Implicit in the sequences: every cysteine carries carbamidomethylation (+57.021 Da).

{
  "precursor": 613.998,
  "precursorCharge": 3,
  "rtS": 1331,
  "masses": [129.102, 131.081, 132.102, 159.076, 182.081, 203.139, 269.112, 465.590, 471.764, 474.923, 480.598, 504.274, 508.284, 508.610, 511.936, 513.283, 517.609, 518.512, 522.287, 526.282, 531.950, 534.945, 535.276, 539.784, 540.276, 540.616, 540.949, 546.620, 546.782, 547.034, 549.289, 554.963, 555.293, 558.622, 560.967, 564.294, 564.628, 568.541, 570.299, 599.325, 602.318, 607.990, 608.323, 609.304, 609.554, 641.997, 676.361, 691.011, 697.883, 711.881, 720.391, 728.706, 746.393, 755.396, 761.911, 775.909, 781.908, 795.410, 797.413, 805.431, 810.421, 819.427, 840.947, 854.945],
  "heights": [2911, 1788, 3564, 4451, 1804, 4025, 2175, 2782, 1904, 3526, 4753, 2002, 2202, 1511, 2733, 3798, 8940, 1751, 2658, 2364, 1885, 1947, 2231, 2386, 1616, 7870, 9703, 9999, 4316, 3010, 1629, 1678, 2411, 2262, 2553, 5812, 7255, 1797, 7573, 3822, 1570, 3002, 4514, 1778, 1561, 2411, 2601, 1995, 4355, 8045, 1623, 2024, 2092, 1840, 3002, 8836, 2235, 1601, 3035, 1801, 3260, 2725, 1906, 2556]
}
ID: RATGGNRTKTPGPGAQSAL (0.90)
Calculated mass: 1838.9711 Da | Explained intensity: 27% | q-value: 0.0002 | Taxon: Homo sapiens | Neutral mass: 1838.972 Da
Peak assignments:
132.102	y1 +L
203.139	y2 +A
797.413	y9
471.764	b9++
522.287	b10++ +T
599.325	b12++ +PG
676.361	b14++ +PG
711.881	b15++ +A
775.909	b16++ +Q
819.427	b17++ +S
854.945	b18++ +A
513.283	b10-H2O++
810.421	b17-H2O++
607.990	p-H2O+++
608.323	p-NH3+++

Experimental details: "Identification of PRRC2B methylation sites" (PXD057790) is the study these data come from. This sample is of Homo sapiens origin. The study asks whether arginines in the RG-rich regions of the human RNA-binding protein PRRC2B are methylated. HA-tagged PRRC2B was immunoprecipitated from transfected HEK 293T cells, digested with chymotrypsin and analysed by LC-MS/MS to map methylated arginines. Conditions of this sample: strain: HEK 293T; extract: chymotrypsin digest. The enzyme used for digestion was chymotrypsin. These are HCD spectra acquired on Q Exactive.